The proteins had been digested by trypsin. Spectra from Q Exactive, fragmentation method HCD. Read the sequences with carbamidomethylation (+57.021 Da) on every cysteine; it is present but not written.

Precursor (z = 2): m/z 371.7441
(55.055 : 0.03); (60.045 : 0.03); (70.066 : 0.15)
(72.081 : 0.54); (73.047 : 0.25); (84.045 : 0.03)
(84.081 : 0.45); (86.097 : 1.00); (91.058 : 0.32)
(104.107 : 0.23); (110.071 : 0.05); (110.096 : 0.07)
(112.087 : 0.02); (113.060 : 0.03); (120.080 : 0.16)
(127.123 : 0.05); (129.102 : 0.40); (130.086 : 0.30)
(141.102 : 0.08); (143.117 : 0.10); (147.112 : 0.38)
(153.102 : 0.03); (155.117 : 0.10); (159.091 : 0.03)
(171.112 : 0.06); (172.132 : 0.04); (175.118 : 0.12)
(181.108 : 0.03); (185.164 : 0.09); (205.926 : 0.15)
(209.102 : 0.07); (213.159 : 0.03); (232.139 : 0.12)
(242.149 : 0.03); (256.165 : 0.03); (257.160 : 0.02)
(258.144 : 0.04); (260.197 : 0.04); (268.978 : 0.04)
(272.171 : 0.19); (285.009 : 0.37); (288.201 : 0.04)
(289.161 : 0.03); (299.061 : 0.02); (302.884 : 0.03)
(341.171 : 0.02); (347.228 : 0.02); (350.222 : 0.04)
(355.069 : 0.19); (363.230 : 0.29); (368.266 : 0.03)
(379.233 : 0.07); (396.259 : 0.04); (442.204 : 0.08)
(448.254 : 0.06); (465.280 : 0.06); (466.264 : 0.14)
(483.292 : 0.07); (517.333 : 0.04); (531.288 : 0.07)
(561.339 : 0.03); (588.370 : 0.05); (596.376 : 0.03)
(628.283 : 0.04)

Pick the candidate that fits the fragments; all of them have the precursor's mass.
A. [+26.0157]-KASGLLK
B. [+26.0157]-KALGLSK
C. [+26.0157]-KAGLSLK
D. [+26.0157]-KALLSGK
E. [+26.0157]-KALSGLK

Candidate C: [+26.0157]-KAGLSLK. A count of matched b and y ions gives 8 for A, 7 for B, 10 for C, 5 for D and 8 for E.

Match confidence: strong
Matched peaks:
S immonium 60.05
K-NH3 immonium 84.08
L/I immonium 86.10
a1 127.12
y1-H2O 129.10
y1-NH3 130.09
y1 147.11
b1 155.12
b5++ 242.15
GLS internal 258.14
y2 260.20
y3 347.23
p-NH3++ 363.23
a4 368.27
b4-NH3 379.23
b4 396.26
b5-H2O 465.28
b5-NH3 466.26
b5 483.29
y5 517.33
y6 588.37
b6 596.38